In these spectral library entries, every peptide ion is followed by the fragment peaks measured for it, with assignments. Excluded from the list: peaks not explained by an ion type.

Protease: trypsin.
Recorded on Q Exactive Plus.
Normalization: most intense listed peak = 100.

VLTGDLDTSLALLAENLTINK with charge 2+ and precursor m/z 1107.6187
1. [185.165] 29 [a2]
2. [261.156] 62 [y2]
3. [274.102] 20 [int. TGD]
4. [475.292] 24 [y4]
5. [486.254] 21 [b5]
6. [702.407] 24 [y6]
7. [831.459] 24 [y7]
8. [902.490] 100 [y8]
9. [1015.584] 77 [y9]
10. [1128.666] 94 [y10]
11. [1199.686] 88 [y11]
12. [1312.786] 22 [y12]
13. [1399.813] 64 [y13]
14. [1500.875] 31 [y14]
15. [1615.878] 25 [y15]
16. [1616.871] 33 [y15 isotope]
Match confidence: near certain

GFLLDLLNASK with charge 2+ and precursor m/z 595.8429
1. [86.097] 100 [imm L/I]
2. [120.081] 30 [imm F]
3. [129.102] 3 [y1-18]
4. [147.112] 7 [y1]
5. [177.102] 71 [a2]
6. [186.087] 4 [int. NA]
7. [199.180] 25 [int. LL-28]
8. [201.123] 10 [int. LD-28]
9. [205.097] 72 [b2]
10. [227.175] 13 [int. LL]
11. [229.118] 3 [int. LD]
12. [234.144] 8 [y2]
13. [305.181] 11 [y3]
14. [318.180] 54 [b3]
15. [342.201] 14 [int. LLD]
16. [402.198] 6 [y4-17]
17. [419.222] 25 [y4]
18. [431.265] 3 [b4]
19. [532.309] 24 [y5]
20. [645.391] 25 [y6]
21. [760.418] 85 [y7]
22. [873.501] 77 [y8]
23. [986.582] 22 [y9]
Match confidence: near certain